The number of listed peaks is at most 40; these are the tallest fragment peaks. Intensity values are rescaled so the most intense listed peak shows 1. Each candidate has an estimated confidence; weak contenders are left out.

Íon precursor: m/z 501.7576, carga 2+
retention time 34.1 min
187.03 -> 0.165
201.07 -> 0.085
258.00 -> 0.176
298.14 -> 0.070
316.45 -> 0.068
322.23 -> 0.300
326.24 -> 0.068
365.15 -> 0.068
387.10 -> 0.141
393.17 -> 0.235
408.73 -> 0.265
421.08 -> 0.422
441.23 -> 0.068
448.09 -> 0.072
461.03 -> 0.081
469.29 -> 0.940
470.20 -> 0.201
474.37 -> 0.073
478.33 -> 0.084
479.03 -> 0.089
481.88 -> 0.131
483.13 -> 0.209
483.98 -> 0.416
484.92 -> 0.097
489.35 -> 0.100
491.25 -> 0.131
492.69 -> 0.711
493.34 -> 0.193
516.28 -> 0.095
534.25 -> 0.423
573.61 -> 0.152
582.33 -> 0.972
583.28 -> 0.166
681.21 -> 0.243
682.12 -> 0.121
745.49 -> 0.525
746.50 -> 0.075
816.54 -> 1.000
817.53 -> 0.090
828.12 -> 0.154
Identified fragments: 322.23: y2 +FR, 469.29: y3 +F, 582.33: y4 +I, 745.49: y5 +Y, 816.54: y6 +A, 408.73: y6++, 187.03: b2 +GE, 258.00: b3 +A, 421.08: b4 +Y, 534.25: b5 +I, 681.21: b6 +F, 516.28: b5-H2O, 393.17: a4, 492.69: parent-H2O++, 470.20: y3 isotope, 583.28: y4 isotope, 682.12: b6 isotope, 746.50: y5 isotope, 817.53: y6 isotope
Proposed peptide: GEAYIFFR (high, 99%)
PTMs: none
Chemical formula: C49H67N11O12
Calculated mass: 1001.4971 Da
Protein match: Retrotransposon hot spot (RHS) protein, putative (3B10.145, Q584N0)
Protein's organism: Trypanosoma brucei

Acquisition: Species: Trypanosoma brucei. The study examines whether the Trypanosoma brucei zinc-finger protein UMSBP2 acts as a chromatin remodeler. Proteins binding UMSBP2 were captured from cell lysate on an affinity column carrying UMSBP2, eluted with high salt, separated by SDS-PAGE, and gel bands were identified by LC-MS/MS. Recorded for this sample: material: cell lysate; treatment: affinity pull-down with TbUMSBP2 bait; extract: high-salt eluate, SDS-PAGE gel band, tryptic digest. Proteolysis: trypsin. Spectra from LTQ Orbitrap, fragmentation method CID. Fragment masses are of low resolution, good to about 0.5 m/z.